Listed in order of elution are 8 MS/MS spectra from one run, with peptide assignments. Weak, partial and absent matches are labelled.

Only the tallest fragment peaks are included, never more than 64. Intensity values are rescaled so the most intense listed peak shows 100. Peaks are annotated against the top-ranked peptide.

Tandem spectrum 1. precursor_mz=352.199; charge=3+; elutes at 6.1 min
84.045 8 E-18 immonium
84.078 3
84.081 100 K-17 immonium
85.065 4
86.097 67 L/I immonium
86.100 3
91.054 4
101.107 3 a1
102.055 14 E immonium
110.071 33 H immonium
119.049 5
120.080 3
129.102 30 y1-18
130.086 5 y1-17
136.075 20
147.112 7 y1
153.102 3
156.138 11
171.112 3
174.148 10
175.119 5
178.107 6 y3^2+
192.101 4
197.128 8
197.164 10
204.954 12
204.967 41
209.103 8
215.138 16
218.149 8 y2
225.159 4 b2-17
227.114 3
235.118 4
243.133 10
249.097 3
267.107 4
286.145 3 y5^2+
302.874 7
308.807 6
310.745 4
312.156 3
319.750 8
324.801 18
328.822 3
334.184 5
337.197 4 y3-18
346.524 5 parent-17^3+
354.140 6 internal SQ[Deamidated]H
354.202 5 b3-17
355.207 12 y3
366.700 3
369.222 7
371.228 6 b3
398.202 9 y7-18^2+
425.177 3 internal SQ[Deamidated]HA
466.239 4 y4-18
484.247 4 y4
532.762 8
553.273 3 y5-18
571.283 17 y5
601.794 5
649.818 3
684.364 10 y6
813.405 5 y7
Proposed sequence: KIEISQ[Deamidated]HAK
Confidence: secure, 99%
Calculated monoisotopic mass: 1053.5819 Da | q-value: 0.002 | Species: Mus musculus | Residues the ladder does not order: K1-I2

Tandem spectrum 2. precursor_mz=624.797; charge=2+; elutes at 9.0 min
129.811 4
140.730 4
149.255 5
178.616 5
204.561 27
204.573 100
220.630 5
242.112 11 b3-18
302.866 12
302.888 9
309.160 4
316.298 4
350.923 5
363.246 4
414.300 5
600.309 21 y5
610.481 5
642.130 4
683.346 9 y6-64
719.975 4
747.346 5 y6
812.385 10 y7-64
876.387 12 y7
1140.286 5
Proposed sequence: ASTIEM[Oxidation]PQ[Deamidated]QAR
Confidence: uncertain, 45%
Other possibilities: ASTIEM[Oxidation]PQQ[Deamidated]AR [uncertain, 40%]
Same sequence; the site is what is uncertain.
Species: Mus musculus

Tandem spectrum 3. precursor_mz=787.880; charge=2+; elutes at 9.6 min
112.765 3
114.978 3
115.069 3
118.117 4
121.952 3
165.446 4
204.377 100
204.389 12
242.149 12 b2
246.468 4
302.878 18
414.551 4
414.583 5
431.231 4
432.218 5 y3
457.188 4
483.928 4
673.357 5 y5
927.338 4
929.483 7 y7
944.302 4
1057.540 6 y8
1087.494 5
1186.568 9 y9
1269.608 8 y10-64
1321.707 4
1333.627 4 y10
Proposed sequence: LQM[Oxidation]EQQQQLQ[Deamidated]QR
Confidence: uncertain, 40%
Other possibilities: LQM[Oxidation]EQQQQLQQ[Deamidated]R [outside chance, 35%]; LQM[Oxidation]EQQQQ[Deamidated]LQQR [outside chance, 20%]
Same sequence; the site is what is uncertain.
Species: Mus musculus

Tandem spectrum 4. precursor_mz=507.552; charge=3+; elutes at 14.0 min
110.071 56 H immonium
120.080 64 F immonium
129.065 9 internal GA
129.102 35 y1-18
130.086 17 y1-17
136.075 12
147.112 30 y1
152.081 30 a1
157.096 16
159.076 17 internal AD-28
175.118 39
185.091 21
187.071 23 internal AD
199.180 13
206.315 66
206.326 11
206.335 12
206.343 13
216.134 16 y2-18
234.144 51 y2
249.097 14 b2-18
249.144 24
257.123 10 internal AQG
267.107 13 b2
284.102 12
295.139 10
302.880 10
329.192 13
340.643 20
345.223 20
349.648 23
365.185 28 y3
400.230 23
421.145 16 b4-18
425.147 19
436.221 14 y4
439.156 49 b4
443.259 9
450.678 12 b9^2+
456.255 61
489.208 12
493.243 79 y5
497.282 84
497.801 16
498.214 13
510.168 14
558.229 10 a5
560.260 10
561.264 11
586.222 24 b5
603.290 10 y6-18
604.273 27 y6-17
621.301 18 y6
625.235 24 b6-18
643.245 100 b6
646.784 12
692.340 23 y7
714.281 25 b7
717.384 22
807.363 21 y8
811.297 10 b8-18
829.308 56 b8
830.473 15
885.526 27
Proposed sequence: [Acetyl]-HSGDFGADAQGAMSK
Confidence: probable, 85%
Calculated monoisotopic mass: 1519.6362 Da | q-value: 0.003 | Species: Mus musculus | Residues the ladder does not order: H1-S2, G3-D4

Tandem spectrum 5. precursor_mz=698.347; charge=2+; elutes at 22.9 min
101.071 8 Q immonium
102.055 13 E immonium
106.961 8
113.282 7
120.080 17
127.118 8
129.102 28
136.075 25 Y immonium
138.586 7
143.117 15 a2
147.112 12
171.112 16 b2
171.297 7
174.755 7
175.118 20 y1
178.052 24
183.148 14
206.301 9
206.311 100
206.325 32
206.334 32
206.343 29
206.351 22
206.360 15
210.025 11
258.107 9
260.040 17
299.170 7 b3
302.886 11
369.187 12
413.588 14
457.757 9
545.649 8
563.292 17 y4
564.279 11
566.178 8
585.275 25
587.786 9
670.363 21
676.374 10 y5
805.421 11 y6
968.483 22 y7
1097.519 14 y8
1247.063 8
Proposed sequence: GLQEYQ[Deamidated]LPYQR
Confidence: secure, 98%
Calculated monoisotopic mass: 1394.6830 Da | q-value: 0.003 | Residues the ladder does not order: G1-L2, P8-Q10

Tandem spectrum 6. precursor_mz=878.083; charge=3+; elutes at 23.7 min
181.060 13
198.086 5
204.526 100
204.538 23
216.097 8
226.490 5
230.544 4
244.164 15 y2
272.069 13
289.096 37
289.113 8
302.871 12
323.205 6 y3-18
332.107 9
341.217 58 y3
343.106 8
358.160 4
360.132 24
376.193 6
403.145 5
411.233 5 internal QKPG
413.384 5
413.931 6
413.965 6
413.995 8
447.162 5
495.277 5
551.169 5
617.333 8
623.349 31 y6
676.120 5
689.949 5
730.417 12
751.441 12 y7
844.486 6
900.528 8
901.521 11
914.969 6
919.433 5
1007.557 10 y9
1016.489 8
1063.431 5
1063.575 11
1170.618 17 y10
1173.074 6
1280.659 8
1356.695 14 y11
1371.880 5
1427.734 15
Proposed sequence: SVSTSSYNYM[Oxidation]HWYQQKPGQPPK with an M+3 precursor
Confidence: probable, 85%
Calculated monoisotopic mass: 2628.2067 Da | Species: Mus musculus | Residues the ladder does not order: S1-H11, P17-Q19, P21-K22

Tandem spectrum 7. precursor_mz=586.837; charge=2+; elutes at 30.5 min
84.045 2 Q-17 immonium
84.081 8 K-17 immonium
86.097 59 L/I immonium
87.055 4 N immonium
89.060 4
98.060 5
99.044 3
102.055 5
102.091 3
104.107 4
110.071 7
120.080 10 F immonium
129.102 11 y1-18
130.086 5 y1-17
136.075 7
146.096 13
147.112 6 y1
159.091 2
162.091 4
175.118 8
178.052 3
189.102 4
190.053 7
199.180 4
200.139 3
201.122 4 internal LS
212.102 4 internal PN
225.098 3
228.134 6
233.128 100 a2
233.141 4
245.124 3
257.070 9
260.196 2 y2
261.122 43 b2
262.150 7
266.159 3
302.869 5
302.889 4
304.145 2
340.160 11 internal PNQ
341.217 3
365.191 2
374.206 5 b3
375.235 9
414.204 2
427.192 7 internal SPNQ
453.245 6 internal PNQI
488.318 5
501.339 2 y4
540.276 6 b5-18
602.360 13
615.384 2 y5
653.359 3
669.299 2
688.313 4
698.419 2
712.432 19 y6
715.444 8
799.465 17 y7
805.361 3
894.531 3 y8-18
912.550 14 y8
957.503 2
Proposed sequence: [Delta:H(2)C(2)]-SFLSPNQILK
Confidence: favoured, 75%

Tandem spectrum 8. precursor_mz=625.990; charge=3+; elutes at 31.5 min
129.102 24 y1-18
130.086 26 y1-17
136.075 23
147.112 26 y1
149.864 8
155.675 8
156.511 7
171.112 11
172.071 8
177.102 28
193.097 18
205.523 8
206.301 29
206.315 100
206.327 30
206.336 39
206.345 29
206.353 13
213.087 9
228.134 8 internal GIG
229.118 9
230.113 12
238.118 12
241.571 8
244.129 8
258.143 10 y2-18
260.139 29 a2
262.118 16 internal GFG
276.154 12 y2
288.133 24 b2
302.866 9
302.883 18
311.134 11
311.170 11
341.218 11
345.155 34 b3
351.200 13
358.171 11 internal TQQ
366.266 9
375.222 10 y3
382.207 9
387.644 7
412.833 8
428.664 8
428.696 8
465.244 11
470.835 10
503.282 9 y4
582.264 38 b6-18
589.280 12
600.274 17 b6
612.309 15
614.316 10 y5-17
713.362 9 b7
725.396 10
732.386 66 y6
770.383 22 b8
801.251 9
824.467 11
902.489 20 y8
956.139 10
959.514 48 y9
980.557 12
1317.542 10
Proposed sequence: [Delta:H(2)C(2)]-NFGPTGIGFGGLTQQVEK
Confidence: probable, 85%
Calculated monoisotopic mass: 1874.9527 Da | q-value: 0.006 | Species: Mus musculus | Residues the ladder does not order: N1-F2, P4-G6, G11-L12, T13-Q14

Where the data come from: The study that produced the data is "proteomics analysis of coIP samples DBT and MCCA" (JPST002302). The sample comes from Mus musculus. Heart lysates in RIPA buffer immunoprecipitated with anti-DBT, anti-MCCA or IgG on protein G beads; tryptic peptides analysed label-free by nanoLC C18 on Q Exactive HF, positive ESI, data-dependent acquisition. Conditions of this sample: treatment: anti-DBT antibody pull-down. Proteolysis: trypsin. The spectra were recorded with HCD fragmentation.